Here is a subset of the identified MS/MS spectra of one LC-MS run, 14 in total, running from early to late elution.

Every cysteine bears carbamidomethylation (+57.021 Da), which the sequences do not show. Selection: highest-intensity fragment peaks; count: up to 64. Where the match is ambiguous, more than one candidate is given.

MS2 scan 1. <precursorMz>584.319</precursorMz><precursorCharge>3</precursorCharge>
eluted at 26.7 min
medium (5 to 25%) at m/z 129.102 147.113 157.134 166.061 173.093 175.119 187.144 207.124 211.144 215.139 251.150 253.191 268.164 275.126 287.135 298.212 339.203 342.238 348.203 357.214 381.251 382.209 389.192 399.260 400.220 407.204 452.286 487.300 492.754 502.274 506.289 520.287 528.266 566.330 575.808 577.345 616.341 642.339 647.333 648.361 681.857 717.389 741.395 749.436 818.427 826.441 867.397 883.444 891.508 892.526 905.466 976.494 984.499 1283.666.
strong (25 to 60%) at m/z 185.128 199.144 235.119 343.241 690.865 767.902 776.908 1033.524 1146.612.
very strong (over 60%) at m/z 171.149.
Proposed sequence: VVATPHLGASTTEAQIR, probability 99%
Calculated monoisotopic mass: 1749.9373 Da; Share of listed intensity explained: 52%; Neutral mass: 1749.935 Da
Peak assignments: {"171.149": "a2+", "173.093": "int(AT)", "175.119": "y1+", "199.144": "b2+", "207.124": "int(PH-CO)", "235.119": "int(PH)", "251.150": "int(HL)", "348.203": "int(PHL)", "407.204": "int(ATPH)", "487.300": "y4+", "616.341": "y5+", "642.339": "y12++", "681.857": "y13-H2O++", "690.865": "y13++", "717.389": "y6+", "741.395": "y14++", "767.902": "y15-H2O++", "776.908": "y15++", "826.441": "y16++", "905.466": "y8+", "1033.524": "y10+", "1146.612": "y11+", "1283.666": "y12+"}

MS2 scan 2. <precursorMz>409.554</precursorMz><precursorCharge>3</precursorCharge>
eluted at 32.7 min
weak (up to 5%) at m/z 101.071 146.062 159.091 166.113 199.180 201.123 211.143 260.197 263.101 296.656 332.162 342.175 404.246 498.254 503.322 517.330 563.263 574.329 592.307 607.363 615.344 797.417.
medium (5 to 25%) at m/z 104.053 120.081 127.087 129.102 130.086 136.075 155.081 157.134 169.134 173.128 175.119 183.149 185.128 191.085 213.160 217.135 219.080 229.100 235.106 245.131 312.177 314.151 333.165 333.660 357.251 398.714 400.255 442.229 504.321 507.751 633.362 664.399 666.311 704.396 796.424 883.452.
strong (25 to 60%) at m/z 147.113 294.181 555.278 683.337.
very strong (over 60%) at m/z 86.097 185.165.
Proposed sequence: VIMSIQGWHR, probability 99%
Calculated monoisotopic mass: 1225.6390 Da; Share of listed intensity explained: 54%; Neutral mass: 1225.640 Da
Peak assignments: {"86.097": "L/I immonium", "101.071": "Q immonium", "104.053": "M immonium", "159.091": "W immonium", "173.128": "int(SI-CO)", "175.119": "y1+", "185.165": "a2+", "191.085": "int(MS-CO)", "201.123": "int(SI)", "213.160": "b2+", "217.135": "int(IM-CO)", "219.080": "int(MS)", "245.131": "int(IM)", "312.177": "y2+", "314.151": "int(IMS-H2O)", "332.162": "int(IMS)", "333.660": "y5-NH3++", "342.175": "y5++", "398.714": "y6++", "442.229": "y7++", "498.254": "y3+", "507.751": "y8++", "555.278": "y4+", "666.311": "y5-NH3+", "683.337": "y5+", "796.424": "y6+", "883.452": "y7+"}

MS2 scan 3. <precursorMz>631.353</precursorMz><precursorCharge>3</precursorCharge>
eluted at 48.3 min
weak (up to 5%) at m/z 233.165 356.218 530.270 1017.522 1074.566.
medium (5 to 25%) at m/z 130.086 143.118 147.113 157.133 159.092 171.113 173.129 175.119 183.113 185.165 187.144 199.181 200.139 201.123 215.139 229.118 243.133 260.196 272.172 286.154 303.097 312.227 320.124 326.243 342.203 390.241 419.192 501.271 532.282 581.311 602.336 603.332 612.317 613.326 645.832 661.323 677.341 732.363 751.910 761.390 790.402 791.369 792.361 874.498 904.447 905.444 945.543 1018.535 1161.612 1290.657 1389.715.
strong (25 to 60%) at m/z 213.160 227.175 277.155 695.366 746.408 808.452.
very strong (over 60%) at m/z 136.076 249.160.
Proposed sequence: YIILVESEAKPPEYLK, probability 99%
Calculated monoisotopic mass: 1891.0343 Da; Share of listed intensity explained: 67%; Neutral mass: 1891.037 Da
Peak assignments: {"130.086": "y1-NH3+", "136.076": "Y immonium", "147.113": "y1+", "185.165": "int(LV-CO)", "199.181": "int(II-CO)", "200.139": "int(AK)", "201.123": "int(VE-CO)", "213.160": "int(LV)", "227.175": "int(II)", "229.118": "int(VE)", "249.160": "a2+", "260.196": "y2+", "277.155": "b2+", "326.243": "int(ILV)", "342.203": "int(LVE)", "390.241": "b3+", "581.311": "y10++", "645.832": "y11++", "695.366": "y12++", "746.408": "y6+", "751.910": "y13++", "808.452": "y14++", "874.498": "y7+", "945.543": "y8+", "1018.535": "b9+", "1161.612": "y10+", "1290.657": "y11+", "1389.715": "y12+"}

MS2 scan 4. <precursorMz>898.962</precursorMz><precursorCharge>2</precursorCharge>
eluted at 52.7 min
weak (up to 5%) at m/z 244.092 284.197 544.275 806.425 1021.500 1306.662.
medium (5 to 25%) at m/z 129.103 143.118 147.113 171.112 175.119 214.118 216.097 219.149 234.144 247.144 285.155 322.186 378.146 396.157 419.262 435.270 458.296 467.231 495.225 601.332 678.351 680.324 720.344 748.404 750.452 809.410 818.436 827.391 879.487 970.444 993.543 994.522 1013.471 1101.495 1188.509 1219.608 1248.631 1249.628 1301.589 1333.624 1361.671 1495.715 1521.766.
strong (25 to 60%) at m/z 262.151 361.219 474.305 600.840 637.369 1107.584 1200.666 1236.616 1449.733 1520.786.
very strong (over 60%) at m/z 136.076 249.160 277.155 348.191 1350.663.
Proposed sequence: YLAVNENNELYLVSR, probability 99%
Calculated monoisotopic mass: 1795.9105 Da; Share of listed intensity explained: 64%; Neutral mass: 1795.909 Da
Peak assignments: {"136.076": "Y immonium", "143.118": "int(AV-CO)", "171.112": "int(AV)", "175.119": "y1+", "214.118": "int(VN)", "216.097": "int(NE-CO)", "244.092": "int(NE)", "249.160": "a2+", "262.151": "y2+", "277.155": "b2+", "284.197": "int(LAV)", "285.155": "int(AVN)", "348.191": "b3+", "361.219": "y3+", "474.305": "y4+", "544.275": "b5-NH3+", "637.369": "y5+", "750.452": "y6+", "879.487": "y7+", "993.543": "y8+", "1107.584": "y9+", "1219.608": "y10-NH3+", "1236.616": "y10+", "1333.624": "y11-NH3+", "1350.663": "y11+", "1449.733": "y12+", "1520.786": "y13+"}

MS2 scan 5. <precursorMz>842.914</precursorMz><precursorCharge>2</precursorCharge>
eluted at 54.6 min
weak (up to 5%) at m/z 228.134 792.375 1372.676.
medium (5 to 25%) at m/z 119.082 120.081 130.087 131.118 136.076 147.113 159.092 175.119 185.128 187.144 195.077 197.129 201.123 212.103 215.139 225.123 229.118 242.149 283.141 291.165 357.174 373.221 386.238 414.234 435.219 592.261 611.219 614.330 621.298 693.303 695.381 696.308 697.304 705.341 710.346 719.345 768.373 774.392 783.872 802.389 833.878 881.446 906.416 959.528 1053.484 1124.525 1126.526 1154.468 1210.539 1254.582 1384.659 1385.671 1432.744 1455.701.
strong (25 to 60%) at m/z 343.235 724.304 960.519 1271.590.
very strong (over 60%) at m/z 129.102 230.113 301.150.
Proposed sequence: TQAIFAFNVTGDESGK, probability 99%
Calculated monoisotopic mass: 1683.8104 Da; Share of listed intensity explained: 55%; Neutral mass: 1683.813 Da
Peak assignments: {"120.081": "F immonium", "129.102": "y1-H2O+", "130.087": "y1-NH3+", "147.113": "y1+", "185.128": "int(AI)", "201.123": "int(VT)", "212.103": "b2-H2O+", "230.113": "b2+", "283.141": "b3-H2O+", "291.165": "y3+", "301.150": "b3+", "386.238": "a4+", "414.234": "b4+", "592.261": "y6+", "614.330": "b6-H2O+", "693.303": "y7+", "719.345": "y14-H2O++", "783.872": "y15-NH3++", "792.375": "y8+", "906.416": "y9+", "1053.484": "y10+", "1124.525": "y11+", "1271.590": "y12+", "1384.659": "y13+", "1385.671": "y13+ isotope", "1455.701": "y14+"}

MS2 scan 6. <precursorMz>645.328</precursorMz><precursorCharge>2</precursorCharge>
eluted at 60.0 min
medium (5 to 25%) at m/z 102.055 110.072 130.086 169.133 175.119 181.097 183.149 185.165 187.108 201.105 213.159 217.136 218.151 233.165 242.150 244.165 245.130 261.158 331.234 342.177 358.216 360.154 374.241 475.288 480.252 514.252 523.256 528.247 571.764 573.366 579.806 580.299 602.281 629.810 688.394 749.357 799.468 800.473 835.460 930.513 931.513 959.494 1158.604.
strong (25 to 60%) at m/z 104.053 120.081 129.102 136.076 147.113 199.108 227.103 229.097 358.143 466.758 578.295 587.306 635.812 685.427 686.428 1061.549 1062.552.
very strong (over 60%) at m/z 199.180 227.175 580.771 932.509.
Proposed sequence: MPEPFDLELAK, probability 99%
Calculated monoisotopic mass: 1288.6373 Da; Share of listed intensity explained: 36%; Neutral mass: 1288.641 Da
Peak assignments: {"102.055": "E immonium", "104.053": "M immonium", "120.081": "F immonium", "129.102": "y1-H2O+", "130.086": "y1-NH3+", "147.113": "y1+", "201.105": "a2+", "218.151": "y2+", "229.097": "b2+", "331.234": "y3+", "358.143": "b3+", "360.154": "int(PFD)", "466.758": "y8++", "573.366": "y5+", "579.806": "y10++", "602.281": "int(PFDLE)", "688.394": "y6+", "835.460": "y7+", "932.509": "y8+", "1061.549": "y9+", "1158.604": "y10+"}
Probable co-eluting peptide: ILMMNPLTNLK/2 at m/z 644.36, with b2+ 227.175, b3+ 358.216, y3+ 374.241, y4+ 475.288, y6+ 685.427, y7+ 799.468, y8+ 930.513

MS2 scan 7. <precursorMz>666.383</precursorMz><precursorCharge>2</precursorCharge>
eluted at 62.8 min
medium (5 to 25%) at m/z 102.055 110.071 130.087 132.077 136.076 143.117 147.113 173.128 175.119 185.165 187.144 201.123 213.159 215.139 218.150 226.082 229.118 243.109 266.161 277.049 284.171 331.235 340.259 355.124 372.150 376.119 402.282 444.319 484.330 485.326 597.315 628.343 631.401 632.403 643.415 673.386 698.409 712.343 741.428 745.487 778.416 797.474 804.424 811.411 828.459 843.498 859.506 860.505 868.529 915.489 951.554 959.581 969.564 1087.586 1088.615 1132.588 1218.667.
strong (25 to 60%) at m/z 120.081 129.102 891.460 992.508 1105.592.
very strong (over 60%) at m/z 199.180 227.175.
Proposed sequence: ILLTSMNDLLAK, probability 99%
Calculated monoisotopic mass: 1330.7530 Da; Share of listed intensity explained: 48%; Neutral mass: 1330.751 Da
Peak assignments: {"129.102": "y1-H2O+", "130.087": "y1-NH3+", "147.113": "y1+", "187.144": "int(LT-CO)", "199.180": "a2+", "201.123": "y2-NH3+", "215.139": "int(LT)", "218.150": "y2+", "227.175": "b2+", "229.118": "int(DL)", "331.235": "y3+", "340.259": "b3+", "444.319": "y4+", "673.386": "y6+", "804.424": "y7+", "891.460": "y8+", "992.508": "y9+", "1087.586": "y10-H2O+", "1105.592": "y10+", "1218.667": "y11+"}
Probable co-eluting peptide: KVDLEIVATLSSLGSSIHK/3 at m/z 666.38, with y2+ 284.171, y6+ 628.343, b6+ 698.409, y7+ 741.428, b7+ 797.474, y8+ 828.459, y9+ 915.489, b9+ 969.564

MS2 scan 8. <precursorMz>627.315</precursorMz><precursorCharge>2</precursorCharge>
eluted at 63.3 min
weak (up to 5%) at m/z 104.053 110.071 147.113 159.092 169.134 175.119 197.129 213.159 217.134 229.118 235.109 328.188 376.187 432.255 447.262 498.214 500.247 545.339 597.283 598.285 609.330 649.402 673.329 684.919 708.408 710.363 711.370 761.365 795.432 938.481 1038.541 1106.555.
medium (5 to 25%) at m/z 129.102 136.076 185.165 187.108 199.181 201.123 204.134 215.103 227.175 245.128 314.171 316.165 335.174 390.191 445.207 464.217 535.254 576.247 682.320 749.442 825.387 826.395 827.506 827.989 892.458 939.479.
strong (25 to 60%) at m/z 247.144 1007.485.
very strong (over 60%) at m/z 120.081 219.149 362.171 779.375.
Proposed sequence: FVDLPFAEMGK, probability 99%
Calculated monoisotopic mass: 1252.6162 Da; Share of listed intensity explained: 75%; Neutral mass: 1252.615 Da
Peak assignments: {"104.053": "M immonium", "120.081": "F immonium", "129.102": "y1-H2O+", "147.113": "y1+", "187.108": "y2-NH3+", "201.123": "int(DL-CO)", "204.134": "y2+", "215.103": "int(VD)", "217.134": "int(PF-CO)", "219.149": "a2+", "229.118": "int(DL)", "245.128": "int(PF)", "247.144": "b2+", "316.165": "int(PFA)", "328.188": "int(VDL)", "335.174": "y3+", "362.171": "b3+", "390.191": "y7++", "445.207": "int(PFAE)", "464.217": "y4+", "535.254": "y5+", "576.247": "int(PFAEM)", "682.320": "y6+", "761.365": "y7-H2O+", "779.375": "y7+", "892.458": "y8+", "1007.485": "y9+", "1106.555": "y10+"}

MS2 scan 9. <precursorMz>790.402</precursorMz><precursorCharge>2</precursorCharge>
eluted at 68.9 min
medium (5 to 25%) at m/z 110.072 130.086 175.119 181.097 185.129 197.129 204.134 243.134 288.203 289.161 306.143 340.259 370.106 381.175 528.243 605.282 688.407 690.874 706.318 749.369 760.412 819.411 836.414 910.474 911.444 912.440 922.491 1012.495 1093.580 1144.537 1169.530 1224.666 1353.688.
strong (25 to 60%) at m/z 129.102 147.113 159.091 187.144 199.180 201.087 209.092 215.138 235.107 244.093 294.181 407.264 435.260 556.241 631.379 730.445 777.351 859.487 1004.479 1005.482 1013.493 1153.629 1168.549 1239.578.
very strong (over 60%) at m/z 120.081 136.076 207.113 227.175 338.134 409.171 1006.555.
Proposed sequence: EPEAFFEVANSIVK, probability 99%
Calculated monoisotopic mass: 1578.7930 Da; Share of listed intensity explained: 35%; Neutral mass: 1578.789 Da
Peak assignments: {"120.081": "F immonium", "129.102": "y1-H2O+", "130.086": "y1-NH3+", "147.113": "y1+", "209.092": "b2-H2O+", "338.134": "b3-H2O+", "409.171": "b4-H2O+", "556.241": "b5-H2O+", "631.379": "y6+", "730.445": "y7+", "859.487": "y8+", "1006.555": "y9+", "1153.629": "y10+", "1224.666": "y11+", "1353.688": "y12+"}

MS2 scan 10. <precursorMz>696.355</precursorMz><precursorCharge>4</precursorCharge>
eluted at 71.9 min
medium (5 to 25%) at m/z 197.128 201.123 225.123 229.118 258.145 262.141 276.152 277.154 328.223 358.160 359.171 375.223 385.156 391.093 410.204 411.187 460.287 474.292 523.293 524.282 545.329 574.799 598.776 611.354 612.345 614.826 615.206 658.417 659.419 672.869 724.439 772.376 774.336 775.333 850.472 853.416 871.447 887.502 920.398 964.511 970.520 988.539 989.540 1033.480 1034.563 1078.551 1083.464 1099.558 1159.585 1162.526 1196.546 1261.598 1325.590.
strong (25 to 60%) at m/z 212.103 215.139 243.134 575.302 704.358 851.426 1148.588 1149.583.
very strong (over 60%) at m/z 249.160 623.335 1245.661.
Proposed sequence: IYGDFKELDDIEVPNFYIHVVEK, probability 99%
Calculated monoisotopic mass: 2781.3901 Da; Share of listed intensity explained: 54%; Neutral mass: 2781.391 Da
Peak assignments: {"197.128": "int(VP)", "201.123": "int(LD-CO)", "212.103": "int(PN)", "215.139": "int(EL-CO)", "225.123": "int(EL-H2O)", "229.118": "int(LD)", "243.134": "int(EL)", "249.160": "a2+", "258.145": "y2-H2O+", "276.152": "y2+", "277.154": "b2+", "358.160": "int(ELD)", "359.171": "int(PNF)", "375.223": "y3+", "474.292": "y4+", "598.776": "b10++", "611.354": "y5+", "614.826": "y10-NH3++", "623.335": "y10++", "672.869": "y11++", "724.439": "y6+", "772.376": "int(PNFYIH)", "853.416": "b7+", "887.502": "y7+", "1034.563": "y8+", "1196.546": "b10+", "1245.661": "y10+"}

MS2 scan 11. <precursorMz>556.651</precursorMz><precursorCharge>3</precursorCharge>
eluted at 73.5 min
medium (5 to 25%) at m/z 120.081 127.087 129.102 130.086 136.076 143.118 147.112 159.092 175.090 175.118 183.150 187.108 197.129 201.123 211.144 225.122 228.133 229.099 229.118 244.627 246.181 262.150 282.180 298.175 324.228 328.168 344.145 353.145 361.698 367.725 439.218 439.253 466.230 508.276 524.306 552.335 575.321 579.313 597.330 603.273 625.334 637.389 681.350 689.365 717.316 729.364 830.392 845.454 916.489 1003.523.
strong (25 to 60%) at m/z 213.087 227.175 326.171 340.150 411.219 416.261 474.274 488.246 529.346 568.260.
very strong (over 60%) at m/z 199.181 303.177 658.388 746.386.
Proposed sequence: ILPDILSAVGNTPMVK, probability 99%
Calculated monoisotopic mass: 1666.9328 Da; Share of listed intensity explained: 33%; Neutral mass: 1666.931 Da
Peak assignments: {"129.102": "y1-H2O+", "130.086": "y1-NH3+", "147.112": "y1+", "199.181": "a2+", "227.175": "b2+", "228.133": "int(AVG)", "246.181": "y2+", "324.228": "b3+", "326.171": "int(LPD)", "328.168": "int(PMV)", "439.253": "b4+", "474.274": "y4+", "552.335": "b5+", "575.321": "y5+", "689.365": "y6+", "729.364": "y7-NH3+", "746.386": "y7+", "845.454": "y8+", "916.489": "y9+", "1003.523": "y10+"}

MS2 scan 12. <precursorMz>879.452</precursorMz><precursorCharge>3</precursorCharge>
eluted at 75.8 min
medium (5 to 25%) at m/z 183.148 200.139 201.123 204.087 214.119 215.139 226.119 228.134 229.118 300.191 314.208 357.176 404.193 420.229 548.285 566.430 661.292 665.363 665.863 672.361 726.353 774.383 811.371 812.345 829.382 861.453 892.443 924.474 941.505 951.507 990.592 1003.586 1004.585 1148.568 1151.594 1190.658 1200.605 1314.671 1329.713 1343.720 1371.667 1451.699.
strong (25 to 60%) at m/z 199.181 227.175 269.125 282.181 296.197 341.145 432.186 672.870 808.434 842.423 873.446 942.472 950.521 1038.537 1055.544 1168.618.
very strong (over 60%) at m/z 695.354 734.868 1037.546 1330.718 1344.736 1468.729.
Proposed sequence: ILIENGSDVNIPGNYSAALFQCIK, probability 99%
Calculated monoisotopic mass: 2635.3316 Da; Share of listed intensity explained: 56%; Neutral mass: 2635.334 Da
Peak assignments: {"199.181": "a2+", "200.139": "int(NI-CO)", "214.119": "int(VN)", "227.175": "b2+", "228.134": "int(NI)", "269.125": "int(PGN)", "357.176": "int(IEN)", "420.229": "y3+", "432.186": "int(PGNY)", "548.285": "y4+", "695.354": "y5+", "726.353": "y13-NH3++", "734.868": "y13++", "808.434": "y6+", "842.423": "b8+", "873.446": "p-H2O+++", "924.474": "b9-NH3+", "941.505": "b9+", "950.521": "y8+", "1037.546": "y9+", "1055.544": "b10+", "1151.594": "b11-NH3+", "1168.618": "b11+", "1200.605": "y10+", "1314.671": "y11+", "1371.667": "y12+", "1451.699": "y13-NH3+", "1468.729": "y13+"}

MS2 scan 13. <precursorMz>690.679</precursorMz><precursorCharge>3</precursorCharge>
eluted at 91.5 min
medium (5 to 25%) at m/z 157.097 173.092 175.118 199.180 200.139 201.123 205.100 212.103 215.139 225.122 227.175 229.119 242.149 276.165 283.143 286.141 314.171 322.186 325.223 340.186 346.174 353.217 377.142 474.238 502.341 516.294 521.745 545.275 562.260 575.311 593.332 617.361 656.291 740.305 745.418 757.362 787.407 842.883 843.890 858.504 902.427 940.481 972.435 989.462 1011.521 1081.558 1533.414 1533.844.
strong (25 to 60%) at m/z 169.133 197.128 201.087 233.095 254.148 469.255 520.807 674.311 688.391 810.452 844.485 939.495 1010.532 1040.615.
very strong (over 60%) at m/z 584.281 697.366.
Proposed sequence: TMIQAEIDSAAELIDFFR, probability 99%
Calculated monoisotopic mass: 2069.0139 Da; Share of listed intensity explained: 56%; Neutral mass: 2069.015 Da
Peak assignments: {"173.092": "int(AE-CO)", "175.118": "y1+", "199.180": "int(LI-CO)", "201.087": "int(AE)", "201.123": "int(ID-CO)", "205.100": "a2+", "227.175": "int(LI)", "229.119": "int(ID)", "233.095": "b2+", "242.149": "int(IQ)", "314.171": "int(AEI)", "322.186": "y2+", "340.186": "y5-H2O++", "346.174": "b3+", "469.255": "y3+", "474.238": "b4+", "545.275": "b5+", "584.281": "y4+", "674.311": "b6+", "697.366": "y5+", "787.407": "b7+", "810.452": "y6+", "902.427": "b8+", "939.495": "y7+", "972.435": "b9-NH3+", "989.462": "b9+", "1010.532": "y8+", "1081.558": "y9+"}

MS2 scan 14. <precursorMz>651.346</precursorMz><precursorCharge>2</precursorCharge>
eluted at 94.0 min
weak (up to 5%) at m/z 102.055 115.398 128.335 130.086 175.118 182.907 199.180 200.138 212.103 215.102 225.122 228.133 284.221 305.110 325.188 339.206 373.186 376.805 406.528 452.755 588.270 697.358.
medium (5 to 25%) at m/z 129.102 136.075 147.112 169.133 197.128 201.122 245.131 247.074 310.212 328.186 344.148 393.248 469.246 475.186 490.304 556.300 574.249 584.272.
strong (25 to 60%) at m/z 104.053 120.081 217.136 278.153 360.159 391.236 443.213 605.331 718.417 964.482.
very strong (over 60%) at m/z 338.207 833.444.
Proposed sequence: [Gln->pyro-Glu]-QLLMDLDVIMK, probability 99%
Calculated monoisotopic mass: 1300.6771 Da; Share of listed intensity explained: 78%; Neutral mass: 1300.677 Da
Peak assignments: {"104.053": "M immonium", "129.102": "y1-H2O+", "130.086": "y1-NH3+", "147.112": "y1+", "197.128": "a2+", "215.102": "int(DV)", "217.136": "int(LM-CO)", "225.122": "b2+", "245.131": "int(LM)", "247.074": "int(MD)", "278.153": "y2+", "310.212": "a3+", "328.186": "int(LDV)", "338.207": "b3+", "360.159": "int(LMD)", "391.236": "y3+", "443.213": "int(DLDV)", "469.246": "b4+", "475.186": "int(MDLD)", "490.304": "y4+", "584.272": "b5+", "605.331": "y5+", "697.358": "b6+", "718.417": "y6+", "833.444": "y7+", "964.482": "y8+"}

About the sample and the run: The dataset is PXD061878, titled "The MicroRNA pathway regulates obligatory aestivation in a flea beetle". Sample species: Psylliodes chrysocephalus. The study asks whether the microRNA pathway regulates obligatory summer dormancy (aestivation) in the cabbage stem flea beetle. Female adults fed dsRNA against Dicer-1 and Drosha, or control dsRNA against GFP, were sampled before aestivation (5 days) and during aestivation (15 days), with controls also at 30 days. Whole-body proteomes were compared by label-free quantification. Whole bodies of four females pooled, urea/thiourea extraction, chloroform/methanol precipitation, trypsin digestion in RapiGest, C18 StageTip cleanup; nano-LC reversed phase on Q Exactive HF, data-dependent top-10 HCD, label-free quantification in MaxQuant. Experimental condition: material: whole body, adult females (pool of 4). Proteolysis was carried out with trypsin. Ions fragmented via HCD.